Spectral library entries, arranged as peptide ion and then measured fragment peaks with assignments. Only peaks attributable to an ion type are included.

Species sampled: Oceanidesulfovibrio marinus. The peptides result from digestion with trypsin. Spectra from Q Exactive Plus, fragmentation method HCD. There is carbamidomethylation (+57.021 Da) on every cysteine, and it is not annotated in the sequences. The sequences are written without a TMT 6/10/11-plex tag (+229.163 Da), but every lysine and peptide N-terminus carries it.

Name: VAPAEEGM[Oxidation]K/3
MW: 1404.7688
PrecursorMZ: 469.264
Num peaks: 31
102.055 64 immonium E
169.097 4 internal AP
205.064 11 internal GM[Oxidation]
230.159 14 y2-64^2
230.170 41 intact tag
241.082 9 internal EE-18
258.671 26 y3-64^2
259.092 6 internal EE
262.159 13 y2^2
290.669 8 y3^2
298.139 5 internal PAE
301.243 7 a1
329.238 23 b1
346.185 4 y4-18^2
372.280 5 a2
376.275 88 y1
400.275 100 b2
459.312 14 y2-64
497.327 5 b3
516.334 41 y3-64
523.311 13 y2
540.370 15 a4
568.365 67 b4
580.333 30 y3
645.376 11 y4-64
669.415 11 a5
691.365 5 y4-18
697.408 53 b5
709.376 8 y4
826.447 7 b6
883.471 5 b7
Posterior probability: 99%